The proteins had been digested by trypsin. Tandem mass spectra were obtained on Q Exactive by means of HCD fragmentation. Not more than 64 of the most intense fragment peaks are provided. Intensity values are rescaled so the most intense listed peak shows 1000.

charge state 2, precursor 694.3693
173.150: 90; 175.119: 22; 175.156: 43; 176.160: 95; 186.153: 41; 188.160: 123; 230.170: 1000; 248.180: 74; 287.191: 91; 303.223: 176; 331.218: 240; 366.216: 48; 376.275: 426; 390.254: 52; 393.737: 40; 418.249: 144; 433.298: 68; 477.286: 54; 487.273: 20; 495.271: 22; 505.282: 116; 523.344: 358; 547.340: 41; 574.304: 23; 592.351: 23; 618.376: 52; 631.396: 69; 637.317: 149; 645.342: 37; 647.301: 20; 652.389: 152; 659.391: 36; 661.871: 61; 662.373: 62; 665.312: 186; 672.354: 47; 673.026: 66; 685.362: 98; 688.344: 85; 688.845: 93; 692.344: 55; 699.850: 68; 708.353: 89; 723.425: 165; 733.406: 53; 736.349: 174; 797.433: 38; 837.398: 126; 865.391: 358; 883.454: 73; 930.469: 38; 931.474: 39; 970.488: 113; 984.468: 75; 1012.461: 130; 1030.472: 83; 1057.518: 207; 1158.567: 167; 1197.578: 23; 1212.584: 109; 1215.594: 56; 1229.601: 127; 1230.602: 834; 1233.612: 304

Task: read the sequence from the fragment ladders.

The 2+ precursor at m/z 694.3693 corresponds to a neutral mass of 1386.724 Da.

y ladder, starting at 19.018 for water plus a proton, read from the C-terminus:
y1 376.275: +357.257 = K(+229.16)
y2 523.344: +147.069 = F
y3 652.389: +129.045 = E
y4 723.425: +71.036 = A
y5 883.454: +160.029 = C(+57.02)
y6 970.488: +87.034 = S
y7 1057.518: +87.030 = S
Between the last y ion and the whole peptide (MH+): 330.21 = T with the terminal +229.16

b series | from N-terminus | start H+ (1.007):
b1 331.218: +330.211 = T with the terminal +229.16
b2 418.249: +87.031 = S
b3 505.282: +87.033 = S
b4 665.312: +160.030 = C(+57.02)
b5 736.349: +71.037 = A
b6 865.391: +129.042 = E
b7 1012.461: +147.070 = F
How far from the last b ion to MH+ minus water? 357.26 = K(+229.16)

The spectrum matches (tmt)-TSSC(cam)AEFK(tmt), whose calculated mass is 1386.722 Da.

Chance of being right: 99%
Explained peaks: y1 376.275; y2 523.344; y3 652.389; y4 723.425; y5 883.454; y6 970.488; y7 1057.518; b1 331.218; b2 418.249; b3 505.282; b4 665.312; b5 736.349; b6 865.391; b7 1012.461; b3-H2O 487.273; b4-H2O 647.301; a1 303.223; a2 390.254; a3 477.286; a4 637.317; a5 708.353; a6 837.398; a7 984.468; precursor-H2O++ 685.362; cleaved tag 230.170